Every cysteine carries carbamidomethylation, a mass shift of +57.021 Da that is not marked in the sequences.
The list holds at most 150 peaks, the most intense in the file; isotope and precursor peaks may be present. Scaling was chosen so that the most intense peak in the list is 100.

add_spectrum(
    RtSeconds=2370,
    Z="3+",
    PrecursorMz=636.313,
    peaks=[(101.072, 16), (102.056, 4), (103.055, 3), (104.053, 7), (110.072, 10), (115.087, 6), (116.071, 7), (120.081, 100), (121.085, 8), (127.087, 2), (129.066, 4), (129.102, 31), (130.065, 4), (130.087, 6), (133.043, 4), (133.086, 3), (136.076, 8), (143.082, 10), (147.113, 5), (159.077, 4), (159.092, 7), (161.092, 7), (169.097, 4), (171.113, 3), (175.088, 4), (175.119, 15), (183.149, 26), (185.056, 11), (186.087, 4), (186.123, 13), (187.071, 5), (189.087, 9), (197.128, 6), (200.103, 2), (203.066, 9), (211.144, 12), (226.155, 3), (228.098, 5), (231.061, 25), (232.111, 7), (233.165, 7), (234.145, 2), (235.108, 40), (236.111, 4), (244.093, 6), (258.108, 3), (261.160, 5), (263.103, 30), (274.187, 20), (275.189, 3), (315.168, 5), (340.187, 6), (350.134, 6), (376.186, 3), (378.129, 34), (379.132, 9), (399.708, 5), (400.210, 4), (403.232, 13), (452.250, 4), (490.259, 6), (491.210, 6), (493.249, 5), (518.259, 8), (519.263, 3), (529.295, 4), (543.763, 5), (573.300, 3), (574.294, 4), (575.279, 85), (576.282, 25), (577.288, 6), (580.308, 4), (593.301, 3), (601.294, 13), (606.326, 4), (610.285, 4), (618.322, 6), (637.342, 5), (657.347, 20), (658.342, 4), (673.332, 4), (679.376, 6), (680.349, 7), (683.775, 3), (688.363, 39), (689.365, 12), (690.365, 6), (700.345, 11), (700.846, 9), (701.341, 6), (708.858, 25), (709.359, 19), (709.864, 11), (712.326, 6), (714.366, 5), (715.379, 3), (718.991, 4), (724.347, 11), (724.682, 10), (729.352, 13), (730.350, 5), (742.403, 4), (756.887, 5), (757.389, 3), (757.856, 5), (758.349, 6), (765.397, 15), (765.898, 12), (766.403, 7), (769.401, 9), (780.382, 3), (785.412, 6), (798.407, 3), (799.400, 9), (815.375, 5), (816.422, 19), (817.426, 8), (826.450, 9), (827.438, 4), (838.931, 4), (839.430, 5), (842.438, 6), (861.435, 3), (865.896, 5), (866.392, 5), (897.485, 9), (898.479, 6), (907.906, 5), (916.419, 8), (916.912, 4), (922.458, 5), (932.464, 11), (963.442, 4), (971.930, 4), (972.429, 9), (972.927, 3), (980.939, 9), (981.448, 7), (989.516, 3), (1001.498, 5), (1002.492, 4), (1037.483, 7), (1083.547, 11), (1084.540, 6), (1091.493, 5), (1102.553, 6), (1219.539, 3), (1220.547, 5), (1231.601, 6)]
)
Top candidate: DDFLGKETGQQIGDEVR
Conf.: 0.99
Mods: none
Formula: C80H127N23O31
Calculated mass: 1905.9068 Da
Share of listed intensity explained: 58%
Cleavages seen: 15 of 16
From protein: Egl nine homolog 1 (EGLN1, Q9GZT9)
Position in protein: 211-227
Protein's organism: Homo sapiens
Precursor neutral mass: 1905.917 Da
Order not fixed by the main ion series: none
Annotation: 175.119: y1 | 274.187: y2 | 403.232: y3 | 518.259: y4 | 575.279: y5 | 688.363: y6 | 816.422: y7 | 1001.498: y9 | 1102.553: y10 | 1231.601: y11 | 680.349: y12++ | 708.858: y13++ | 765.397: y14++ | 838.931: y15++ | 231.061: b2 | 378.129: b3 | 491.210: b4 | 963.442: b9 | 1091.493: b10 | 1219.539: b11 | 610.285: b11++ | 798.407: y7-H2O | 799.400: y7-NH3 | 399.708: y7-H2O++ | 700.345: y13-NH3++ | 756.887: y14-NH3++ | 203.066: a2 | 350.134: a3 | 159.077: internal-TG | 171.113: internal-LG | 186.087: internal-GQ | 186.123: internal-GK | 233.165: internal-FL-CO | 235.108: internal-DF-CO | 261.160: internal-FL | 263.103: internal-DF | 315.168: internal-GKE | 376.186: internal-DFL | 101.072: imm(Q) | 102.056: imm(E) | 120.081: imm(F) | 121.085: imm(F) 13C | 236.111: internal-DF-CO 13C | 275.189: y2 13C | 379.132: b3 13C | 400.210: y7-H2O++ 13C | 519.263: y4 13C | 576.282: y5 13C | 577.288: y5 13C2 | 689.365: y6 13C | 690.365: y6 13C2 | 700.846: y13-NH3++ 13C | 701.341: y13-NH3++ 13C2 | 709.359: y13++ 13C | 709.864: y13++ 13C2 | 757.389: y14-NH3++ 13C | 765.898: y14++ 13C | 766.403: y14++ 13C2 | 817.426: y7 13C | 839.430: y15++ 13C | 1220.547: b11 13C

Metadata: In terms of species, the sample is from Homo sapiens. Fragmentation by HCD.